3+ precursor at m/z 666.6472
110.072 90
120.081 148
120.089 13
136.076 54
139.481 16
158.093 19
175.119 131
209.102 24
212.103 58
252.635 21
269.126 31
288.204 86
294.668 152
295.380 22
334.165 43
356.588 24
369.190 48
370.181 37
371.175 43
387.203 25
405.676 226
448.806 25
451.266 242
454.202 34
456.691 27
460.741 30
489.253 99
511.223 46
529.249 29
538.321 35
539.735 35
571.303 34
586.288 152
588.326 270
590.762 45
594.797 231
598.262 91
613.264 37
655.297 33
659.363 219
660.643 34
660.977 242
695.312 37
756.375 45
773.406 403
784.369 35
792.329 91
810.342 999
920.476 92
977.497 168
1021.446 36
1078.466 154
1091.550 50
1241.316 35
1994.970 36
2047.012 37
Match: PDRYYDPNGFNAHYLR
Certainty: 99%
Formula: C91H124N26O26; Explained intensity: 90%; Backbone bonds with an ion: 12 of 15; Source protein: Galactosylceramide sulfotransferase (GAL3ST1, Q99999); Position in protein: 200-215; Protein's organism: Homo sapiens; Measured neutral mass: 1996.920 Da; Residues the ladder does not order: P1-R3
Fragment assignments: 810.342 b6, 773.406 y6, 588.326 y4, 660.977 precursor-17(3+), 451.266 y3, 594.797 y10(2+), 405.676 b6(2+), 659.363 y5, 977.497 y8, 1078.466 b9, 294.668 y4(2+), 586.288 y10-17(2+), 120.081 immonium F, 175.119 y1, 489.253 y8(2+), 920.476 y7, 598.262 internal DRYY, 792.329 b6-18, 110.072 immonium H, 288.204 y2, 212.103 internal PN, 136.076 immonium Y, 1091.550 y9, 369.190 b3, 511.223 b8(2+), 756.375 y6-17, 613.264 b10(2+), 695.312 b5, 1021.446 b8, 539.735 b9(2+), 571.303 y4-17, 454.202 b7(2+), 660.643 precursor-18(3+), 269.126 internal PNG, 460.741 y7(2+), 387.203 y6(2+), 209.102 internal AH, 158.093 y1-17

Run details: The sample comes from Homo sapiens. Fragment ions were generated by HCD.